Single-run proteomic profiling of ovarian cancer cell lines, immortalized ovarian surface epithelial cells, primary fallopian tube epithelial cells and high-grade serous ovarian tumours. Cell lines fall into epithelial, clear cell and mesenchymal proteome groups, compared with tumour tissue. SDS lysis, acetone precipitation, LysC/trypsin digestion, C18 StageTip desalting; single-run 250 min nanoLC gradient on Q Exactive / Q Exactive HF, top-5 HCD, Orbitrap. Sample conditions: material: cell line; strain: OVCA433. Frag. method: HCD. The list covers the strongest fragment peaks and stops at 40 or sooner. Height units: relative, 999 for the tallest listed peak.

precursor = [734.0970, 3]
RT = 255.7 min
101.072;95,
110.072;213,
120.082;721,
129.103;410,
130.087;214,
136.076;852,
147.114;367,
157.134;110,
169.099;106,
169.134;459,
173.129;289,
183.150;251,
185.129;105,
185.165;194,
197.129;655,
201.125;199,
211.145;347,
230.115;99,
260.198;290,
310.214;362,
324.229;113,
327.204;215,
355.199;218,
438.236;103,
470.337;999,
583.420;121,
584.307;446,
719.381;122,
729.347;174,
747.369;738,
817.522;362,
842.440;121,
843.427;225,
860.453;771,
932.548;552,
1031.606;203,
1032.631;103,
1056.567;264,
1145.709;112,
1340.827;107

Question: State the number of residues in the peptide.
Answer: 20 residues long.

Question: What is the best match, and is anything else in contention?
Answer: PSGLTQYIPVLVDSFLPLLK (prob. 99%)

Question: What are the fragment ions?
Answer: 101.072 [imm. Q] | 120.082 [imm. F] | 129.103 [y1-H2O] | 130.087 [y1-NH3] | 136.076 [imm. Y] | 147.114 [y1] | 169.134 [internal-PV-CO] | 183.150 [internal-IP-CO] | 197.129 [internal-PV] | 211.145 [internal-IP] | 230.115 [internal-TQ] | 260.198 [y2] | 310.214 [internal-IPV] | 324.229 [internal-LPL] | 327.204 [a4] | 355.199 [b4] | 438.236 [b5-H2O] | 470.337 [y4] | 583.420 [y5] | 584.307 [b6] | 747.369 [b7] | 817.522 [y7] | 842.440 [b8-H2O] | 843.427 [b8-NH3] | 860.453 [b8] | 932.548 [y8] | 1340.827 [y12]

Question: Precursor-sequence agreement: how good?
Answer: The m/z should be 734.0924 in theory, so the error is +6.2 ppm.

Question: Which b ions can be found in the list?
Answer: b4, b6, b7 and b8.

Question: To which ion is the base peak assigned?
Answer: m/z 470.337 corresponds to y4, i.e. the last 4 residues (PLLK), charge 1+.